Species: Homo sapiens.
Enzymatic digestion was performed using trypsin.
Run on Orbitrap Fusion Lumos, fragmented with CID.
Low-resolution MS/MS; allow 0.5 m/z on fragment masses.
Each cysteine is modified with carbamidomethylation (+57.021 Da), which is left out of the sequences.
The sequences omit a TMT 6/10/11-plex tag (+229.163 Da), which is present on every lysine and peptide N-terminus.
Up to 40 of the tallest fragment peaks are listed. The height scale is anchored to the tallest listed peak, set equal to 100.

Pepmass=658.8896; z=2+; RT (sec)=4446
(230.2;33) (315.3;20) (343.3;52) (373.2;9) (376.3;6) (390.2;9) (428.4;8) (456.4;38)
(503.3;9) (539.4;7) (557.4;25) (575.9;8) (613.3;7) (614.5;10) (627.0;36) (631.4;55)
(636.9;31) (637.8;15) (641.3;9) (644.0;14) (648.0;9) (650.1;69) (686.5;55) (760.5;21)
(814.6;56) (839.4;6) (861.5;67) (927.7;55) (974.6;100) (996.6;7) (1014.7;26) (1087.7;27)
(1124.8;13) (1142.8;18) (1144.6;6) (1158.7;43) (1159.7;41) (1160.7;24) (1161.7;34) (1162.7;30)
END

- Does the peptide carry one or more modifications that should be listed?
  None.

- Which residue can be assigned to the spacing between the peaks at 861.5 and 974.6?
  Taking the difference yields 113.1, in agreement with leucine or isoleucine (L/I), residue mass 113.1.

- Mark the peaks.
  y3 (390.2), y4 (503.3), y5 (631.4), y6 (760.5), y7 (861.5), y8 (974.6), b1 (343.3), b2 (456.4), b3 (557.4), b4 (686.5), b5 (814.6), b6 (927.7), b7 (1014.7), b8 (1142.8), y3-NH3 (373.2), y5-H2O (613.3), y5-NH3 (614.5), b3-H2O (539.4), b7-H2O (996.6), b8-H2O (1124.8), a1 (315.3), a2 (428.4), p-H2O++ (650.1)

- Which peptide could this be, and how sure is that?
  LLTEQLSQR
Probability: 0.99

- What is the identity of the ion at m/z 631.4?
  The identity of the m/z 631.4 peak is y5: the last 5 residues (QLSQR), charge 1+.

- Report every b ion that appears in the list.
  b1, b2, b3, b4, b5, b6, b7 and b8.